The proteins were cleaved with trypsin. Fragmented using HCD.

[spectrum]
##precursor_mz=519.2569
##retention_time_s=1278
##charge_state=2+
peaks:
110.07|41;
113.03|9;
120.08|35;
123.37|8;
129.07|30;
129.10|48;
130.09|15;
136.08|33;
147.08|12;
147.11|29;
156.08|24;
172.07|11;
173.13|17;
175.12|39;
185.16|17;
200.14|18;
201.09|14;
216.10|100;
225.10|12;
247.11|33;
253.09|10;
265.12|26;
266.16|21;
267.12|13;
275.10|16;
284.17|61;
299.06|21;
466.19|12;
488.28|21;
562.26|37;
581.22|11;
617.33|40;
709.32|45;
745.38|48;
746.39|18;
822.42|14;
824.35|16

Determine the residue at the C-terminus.
K = lysine.

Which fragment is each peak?
147.11 [y_1 +K], 284.17 [y_2 +H], 562.26 [y_4 +YD], 709.32 [y_5 +F], 822.42 [y_6 +I], 216.10 [b_2 +TN], 129.10 [y_1-H2O], 130.09 [y_1-NH3], 266.16 [y_2-H2O], 225.10 [internal-DH-CO], 253.09 [internal-DH], 110.07 [imm H], 120.08 [imm F], 136.08 [imm Y]

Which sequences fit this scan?
TNIFYDHK
Estimated confidence: very strong
Also possible: nothing close

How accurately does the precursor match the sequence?
Error +1.4 ppm vs. calculated m/z 519.2562.

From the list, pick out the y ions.
y1, y2, y4, y5 and y6.

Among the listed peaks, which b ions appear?
b2.